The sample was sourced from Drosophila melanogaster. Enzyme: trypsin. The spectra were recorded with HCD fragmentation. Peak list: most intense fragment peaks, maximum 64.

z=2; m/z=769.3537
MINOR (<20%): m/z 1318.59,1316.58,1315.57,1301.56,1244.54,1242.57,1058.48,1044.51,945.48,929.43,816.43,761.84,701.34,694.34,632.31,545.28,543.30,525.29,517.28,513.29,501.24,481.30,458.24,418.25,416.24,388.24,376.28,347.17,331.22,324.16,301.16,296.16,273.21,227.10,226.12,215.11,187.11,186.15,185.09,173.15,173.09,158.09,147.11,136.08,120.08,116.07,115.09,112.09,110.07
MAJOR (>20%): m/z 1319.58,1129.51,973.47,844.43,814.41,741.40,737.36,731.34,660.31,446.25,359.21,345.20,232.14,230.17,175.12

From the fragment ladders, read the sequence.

Neutral mass 1536.693 Da (precursor m/z 769.3537, 2+).

The y ions, taken from the C-terminus, build up from water plus a proton (19.018):
y1 175.12: +156.10 = R
y2 232.14: +57.02 = G
y3 347.17: +115.03 = D
Gap from the last y ion to MH+: 1190.53 = an unresolved gap

b ions: N-terminus first, starting mass one proton (1.007):
b1 345.20: +344.19 = D with the terminal +229.16
b2 416.24: +71.04 = A
b3 545.28: +129.04 = E
b4 660.31: +115.03 = D
b5 731.34: +71.03 = A
b6 844.43: +113.09 = L/I
b7 973.47: +129.04 = E
b8 1044.51: +71.04 = A

The complement of y 347.17 lies 147.03 from b 1044.51: M(+15.99)

The matched sequence, [TMT6plex]-DAEDALEAM[Oxidation]DGR, has a theoretical mass of 1536.693 Da. The mass differences alone cannot distinguish L from I.

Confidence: very strong
Fragment ions:
imm. R-NH3	112.09
y(1)-NH3	158.09
y(1)	175.12
y(2)-NH3	215.11
intact tag	230.17
y(2)	232.14
b(1)	345.20
y(3)	347.17
a(2)	388.24
b(2)	416.24
y(5)-CH4SO	501.24
a(3)	517.28
b(3)	545.28
a(4)	632.31
b(4)	660.31
b(5)	731.34
precursor-CH4SO++	737.36
y(8)-CH4SO	814.41
a(6)	816.43
b(6)	844.43
y(9)-CH4SO	929.43
a(7)	945.48
b(7)	973.47
b(8)	1044.51
y(10)-CH4SO	1058.48
y(11)-CH4SO	1129.51
b(10)-CH4SO	1242.57